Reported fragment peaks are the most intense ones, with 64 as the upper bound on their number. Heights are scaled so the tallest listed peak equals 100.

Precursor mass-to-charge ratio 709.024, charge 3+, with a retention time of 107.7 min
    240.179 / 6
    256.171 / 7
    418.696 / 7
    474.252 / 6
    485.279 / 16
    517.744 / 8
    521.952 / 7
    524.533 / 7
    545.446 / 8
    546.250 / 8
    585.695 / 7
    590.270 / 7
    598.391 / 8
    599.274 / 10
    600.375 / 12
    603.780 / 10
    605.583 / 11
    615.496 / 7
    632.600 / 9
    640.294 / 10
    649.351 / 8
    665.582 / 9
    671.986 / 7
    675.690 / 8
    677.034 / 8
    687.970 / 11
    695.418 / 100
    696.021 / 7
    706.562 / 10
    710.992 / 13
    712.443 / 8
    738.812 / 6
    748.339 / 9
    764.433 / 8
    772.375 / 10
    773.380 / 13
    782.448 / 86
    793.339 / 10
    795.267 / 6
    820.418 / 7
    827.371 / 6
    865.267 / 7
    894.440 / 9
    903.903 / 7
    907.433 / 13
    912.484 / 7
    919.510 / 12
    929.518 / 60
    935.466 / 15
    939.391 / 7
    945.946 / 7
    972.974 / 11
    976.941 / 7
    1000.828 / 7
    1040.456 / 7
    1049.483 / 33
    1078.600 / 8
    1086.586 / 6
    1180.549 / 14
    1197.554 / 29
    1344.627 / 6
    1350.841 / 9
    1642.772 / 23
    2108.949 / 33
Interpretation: KATENDIYNFFSPLNPVR [high, 90%]
Modified residues: none
Share of listed intensity explained: 38%
Bonds covered: 6 of 17
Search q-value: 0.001
Protein's organism: Homo sapiens
Cleavage: one end was not made by the enzyme
Residues the ladder does not order: K1-I7, Y8-N9, P13-L14, N15-R18
Explained peaks: y4 485.28; y6 695.42; y7 782.45; y8 929.52; b7 772.38; b9 1049.48; y7-H2O 764.43; y8-NH3 912.48; b10-NH3++ 590.27

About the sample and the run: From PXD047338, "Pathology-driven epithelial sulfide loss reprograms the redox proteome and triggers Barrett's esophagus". The sample was sourced from Homo sapiens. Digestion was done with trypsin. The mass spectrometer was timsTOF Pro 2.